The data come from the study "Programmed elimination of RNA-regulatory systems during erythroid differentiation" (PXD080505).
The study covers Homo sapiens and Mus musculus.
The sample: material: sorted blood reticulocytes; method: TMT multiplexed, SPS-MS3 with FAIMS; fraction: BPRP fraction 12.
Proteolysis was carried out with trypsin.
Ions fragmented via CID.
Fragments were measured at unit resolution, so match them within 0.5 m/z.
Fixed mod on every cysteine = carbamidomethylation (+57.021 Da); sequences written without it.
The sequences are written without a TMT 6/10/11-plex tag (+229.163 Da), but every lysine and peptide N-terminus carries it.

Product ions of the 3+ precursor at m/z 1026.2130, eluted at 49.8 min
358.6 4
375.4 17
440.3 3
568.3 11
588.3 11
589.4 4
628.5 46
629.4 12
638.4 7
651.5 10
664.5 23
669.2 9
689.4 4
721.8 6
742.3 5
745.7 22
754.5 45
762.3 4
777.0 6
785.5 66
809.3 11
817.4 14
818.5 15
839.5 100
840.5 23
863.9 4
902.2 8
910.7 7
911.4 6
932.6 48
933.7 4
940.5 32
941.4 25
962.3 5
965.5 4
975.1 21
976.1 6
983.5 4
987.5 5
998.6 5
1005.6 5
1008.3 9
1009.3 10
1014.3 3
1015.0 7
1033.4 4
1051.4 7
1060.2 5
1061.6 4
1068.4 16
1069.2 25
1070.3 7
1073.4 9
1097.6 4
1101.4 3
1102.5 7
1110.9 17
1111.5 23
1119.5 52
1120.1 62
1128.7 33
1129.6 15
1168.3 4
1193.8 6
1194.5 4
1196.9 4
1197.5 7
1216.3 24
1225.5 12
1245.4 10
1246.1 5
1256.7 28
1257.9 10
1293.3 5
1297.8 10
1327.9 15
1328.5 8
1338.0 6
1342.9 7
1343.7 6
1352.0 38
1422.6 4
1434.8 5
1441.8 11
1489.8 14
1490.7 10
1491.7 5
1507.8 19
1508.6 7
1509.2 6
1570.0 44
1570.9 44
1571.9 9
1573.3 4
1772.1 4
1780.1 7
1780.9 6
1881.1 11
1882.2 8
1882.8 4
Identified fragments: 839.5 y8 | 785.5 b13^2 | 1119.5 b19^2 | 932.6 b7 | 628.5 y6 | 754.5 y14^2 | 1570.9 b13 M+1 | 1570.0 b13 | 1352.0 b24^2 | 1128.7 b9 | 940.5 y9 | 1256.7 b10 | 1069.2 b18^2 | 1216.3 b21-H2O^2 | 664.5 b11^2 | 840.5 y8 M+1 | 745.7 y14-H2O^2 | 975.1 y18^2 | 1507.8 y14 | 1110.9 b19-H2O^2 | 375.4 y3 | 1068.4 y10 | 1129.6 b9 M+1 | 1327.9 b11 | 818.5 y15^2 | 1489.8 y14-H2O | 817.4 b6 | 1225.5 b21^2 | 629.4 y6 M+1 | 1441.8 b12 | 588.3 b4 | 1881.1 b16 | 1297.8 y12 | 1257.9 b10 M+1 | 1490.7 y14-H2O M+1 | 1245.4 y23^2 | 1073.4 y20^2 | 1882.2 b16 M+1 | 1780.1 b15 | 1508.6 y14 M+1 | 1342.9 b24-H2O^2 | 1780.9 b15 M+1 | 742.3 y7 | 1060.2 b18-H2O^2 | 1293.3 b23-H2O^2 | 589.4 b4 M+1 | 933.7 b7 M+1 | 689.4 b5 | 1168.3 b20^2
Shortlist:
1. TGTVTQDPVQANQPLTQQTPNPGVSLR - firm, 99%
Monoisotopic mass: 3075.6152 Da
Precursor mass error: +0.6 ppm
Backbone bonds with an ion: 17 of 26
Protein: Katanin p80 WD40 repeat-containing subunit B1 (Katnb1, Q8BG40)
Position in protein: 308-334
Precursor neutral mass: 3075.617 Da
Residues the ladder does not order: T1-V4, P8-V9, P14-L15, P22-V24, S25-R27